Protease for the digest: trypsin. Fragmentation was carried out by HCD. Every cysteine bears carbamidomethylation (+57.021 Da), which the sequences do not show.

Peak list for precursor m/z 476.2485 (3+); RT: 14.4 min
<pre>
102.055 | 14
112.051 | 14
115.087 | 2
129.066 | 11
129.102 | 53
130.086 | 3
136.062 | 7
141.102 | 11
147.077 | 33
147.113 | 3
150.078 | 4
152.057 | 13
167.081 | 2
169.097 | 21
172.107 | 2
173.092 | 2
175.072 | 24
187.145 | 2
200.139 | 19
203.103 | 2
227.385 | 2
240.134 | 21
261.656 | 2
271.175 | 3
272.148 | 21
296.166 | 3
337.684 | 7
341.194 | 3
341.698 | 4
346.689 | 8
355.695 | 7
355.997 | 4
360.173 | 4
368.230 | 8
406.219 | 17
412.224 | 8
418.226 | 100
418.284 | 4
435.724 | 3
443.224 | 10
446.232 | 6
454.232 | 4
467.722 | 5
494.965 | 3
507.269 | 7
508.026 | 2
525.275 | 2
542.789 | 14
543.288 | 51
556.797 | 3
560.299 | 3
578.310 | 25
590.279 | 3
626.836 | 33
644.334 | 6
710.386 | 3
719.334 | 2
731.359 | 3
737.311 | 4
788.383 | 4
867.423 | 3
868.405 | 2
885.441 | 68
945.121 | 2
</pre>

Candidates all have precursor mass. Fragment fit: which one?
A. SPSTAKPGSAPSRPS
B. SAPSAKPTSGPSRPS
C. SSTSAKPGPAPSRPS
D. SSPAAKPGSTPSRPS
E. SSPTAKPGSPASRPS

Pick D, SSPAAKPGSTPSRPS.

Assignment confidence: very strong
Peak identities: 141.102 [internal PA-CO] | 147.077 [a2] | 169.097 [internal PA] | 175.072 [b2] | 200.139 [internal AK] | 203.103 [y2] | 240.134 [internal PAA] | 271.175 [internal AAK] | 272.148 [y5++] | 341.194 [y3-H2O] | 368.230 [internal PAAK] | 418.226 [y13+++] | 443.224 [y9++] | 446.232 [y4] | 507.269 [y10++] | 525.275 [b6-NH3] | 542.789 [y11++] | 543.288 [y5] | 578.310 [y12++] | 626.836 [y13++] | 644.334 [y6] | 731.359 [y7] | 788.383 [y8] | 867.423 [b10-NH3] | 868.405 [y9-NH3] | 885.441 [y9]